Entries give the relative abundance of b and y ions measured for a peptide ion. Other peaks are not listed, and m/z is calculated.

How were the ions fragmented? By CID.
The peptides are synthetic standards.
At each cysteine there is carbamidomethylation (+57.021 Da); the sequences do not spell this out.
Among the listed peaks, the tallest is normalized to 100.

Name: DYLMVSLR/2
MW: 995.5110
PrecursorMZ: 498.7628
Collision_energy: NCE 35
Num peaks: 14
175.119 2 y1
279.098 56 b2
288.203 9 y2
359.718 7 y6 2+
375.235 60 y3
392.182 57 b3
441.249 4 y7 2+
474.303 83 y4
523.222 36 b4
605.344 100 y5
622.291 40 b5
709.323 8 b6
718.428 94 y6
822.407 2 b7

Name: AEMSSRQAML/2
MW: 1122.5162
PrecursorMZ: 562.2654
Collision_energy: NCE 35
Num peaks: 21
201.087 5 b2
263.142 11 y2
331.650 1 b6 2+
332.127 3 b3
334.180 4 y3
395.679 2 b7 2+
396.705 3 y7 2+
419.159 2 b4
431.198 33 b8 2+
462.238 20 y4
496.718 100 b9 2+
506.192 3 b5
526.747 12 y9 2+
618.339 3 y5
662.293 6 b6
705.371 5 y6
790.351 6 b7
792.403 13 y7
861.388 31 b8
923.444 10 y8
992.429 8 b9

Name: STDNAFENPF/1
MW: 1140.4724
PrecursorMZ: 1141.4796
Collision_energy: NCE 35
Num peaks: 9
377.182 6 y3
489.194 6 b5
636.262 13 b6
653.293 10 y5
724.330 4 y6
765.305 26 b7
838.373 7 y7
879.348 100 b8
976.401 13 b9